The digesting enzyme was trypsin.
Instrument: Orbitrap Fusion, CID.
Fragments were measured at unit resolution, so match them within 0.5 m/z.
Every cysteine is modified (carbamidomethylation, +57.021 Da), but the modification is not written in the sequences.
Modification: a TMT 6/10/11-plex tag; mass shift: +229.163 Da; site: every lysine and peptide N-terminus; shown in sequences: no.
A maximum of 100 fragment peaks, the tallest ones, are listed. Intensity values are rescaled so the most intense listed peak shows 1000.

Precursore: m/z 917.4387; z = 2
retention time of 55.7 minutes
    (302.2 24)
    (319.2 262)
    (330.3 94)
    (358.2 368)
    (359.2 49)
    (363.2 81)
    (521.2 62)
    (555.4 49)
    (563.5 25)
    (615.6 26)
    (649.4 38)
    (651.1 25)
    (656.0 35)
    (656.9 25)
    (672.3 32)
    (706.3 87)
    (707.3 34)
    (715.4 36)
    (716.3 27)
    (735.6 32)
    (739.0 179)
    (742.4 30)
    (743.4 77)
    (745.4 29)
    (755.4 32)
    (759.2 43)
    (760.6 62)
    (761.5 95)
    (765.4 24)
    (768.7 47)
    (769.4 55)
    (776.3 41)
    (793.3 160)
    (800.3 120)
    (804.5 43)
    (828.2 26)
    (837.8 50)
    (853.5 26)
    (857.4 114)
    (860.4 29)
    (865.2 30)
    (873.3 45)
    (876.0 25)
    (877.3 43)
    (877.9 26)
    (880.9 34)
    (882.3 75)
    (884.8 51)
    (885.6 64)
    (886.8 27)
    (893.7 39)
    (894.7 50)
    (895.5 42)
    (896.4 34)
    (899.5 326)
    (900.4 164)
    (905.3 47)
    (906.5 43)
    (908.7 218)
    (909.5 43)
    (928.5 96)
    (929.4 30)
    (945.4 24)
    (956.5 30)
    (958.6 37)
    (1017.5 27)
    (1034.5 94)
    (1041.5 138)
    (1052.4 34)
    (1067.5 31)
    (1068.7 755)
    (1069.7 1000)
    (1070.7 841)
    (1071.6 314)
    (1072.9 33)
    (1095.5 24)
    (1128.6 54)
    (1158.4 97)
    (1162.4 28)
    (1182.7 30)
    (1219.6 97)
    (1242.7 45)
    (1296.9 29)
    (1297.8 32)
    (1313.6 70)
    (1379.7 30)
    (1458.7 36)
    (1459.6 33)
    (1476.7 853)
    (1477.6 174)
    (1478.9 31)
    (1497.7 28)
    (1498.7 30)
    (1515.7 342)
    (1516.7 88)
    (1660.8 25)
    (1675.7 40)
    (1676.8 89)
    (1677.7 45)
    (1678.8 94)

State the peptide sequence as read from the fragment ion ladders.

Neutral precursor mass: 1832.863 Da, from m/z 917.4387 at charge 2+.

Here is the y series, read from the C-terminus and starting from water plus a proton (19.018):
y ion 319.2: +300.2 = possibly H + Y, or N + W
y ion 521.2: +202.0 = possibly A + M, or D + S, or T + T
y ion 649.4: +128.2 = possibly Q, or A + G
y ion 706.3: +56.9 = G
y ion 793.3: +87.0 = S
y ion 1034.5: +241.2 = possibly L/I + Q
y ion 1219.6: +185.1 = possibly A + N, or G + Q
y ion 1379.7: +160.1 = C(+57.02)
y ion 1476.7: +97.0 = P
MH+ minus the last y ion: 357.2 = Q with the terminal +229.16

The b ladder begins at 1.007 (a proton) and is read from the N-terminus:
b1 358.2: +357.2 = Q with the terminal +229.16
b ion 672.3: +314.1 = possibly Q + W
b ion 800.3: +128.0 = Q
b ion 928.5: +128.2 = Q
b ion 1041.5: +113.0 = L/I
b ion 1128.6: +87.1 = S
b ion 1242.7: +114.1 = a mass that would fit N, or G + G
b ion 1313.6: +70.9 = A
b ion 1515.7: +202.1 = possibly A + M, or D + S, or T + T
Subtracting water and the last b ion from MH+: 300.2 = possibly H + Y, or N + W

Between the cleavages of b 672.3 and y 1219.6, by the precursor mass: 57.0 = G
Between the cleavages of b 1242.7 and y 649.4, by the precursor mass: 57.2 = G

The steps fix QPCGQQLSGGA[202.1][300.2], where a mass stands for residues that they leave open. Any L could be I.

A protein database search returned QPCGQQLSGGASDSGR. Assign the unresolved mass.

SD accounts for the 202.1 gap (calc. 202.059).
SGR accounts for the 300.2 gap (calc. 300.155).
Peptide mass: 1832.864 Da (calculated).

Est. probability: 99%
Assignments:
302.2 → y3-17
319.2 → y3
330.3 → a1
358.2 → b1
359.2 → b1 13C
521.2 → y5
649.4 → y7
672.3 → b4
706.3 → y8
707.3 → y8 13C
739.0 → y15(2+)
776.3 → y9-17
793.3 → y9
800.3 → b5
908.7 → precursor-18(2+)
928.5 → b6
929.4 → b6 13C
1017.5 → y11-17
1034.5 → y11
1041.5 → b7
1128.6 → b8
1219.6 → y13
1242.7 → b10
1313.6 → b11
1379.7 → y14
1458.7 → y15-18
1476.7 → y15
1477.6 → y15 13C
1497.7 → b13-18
1498.7 → b13-17
1515.7 → b13
1516.7 → b13 13C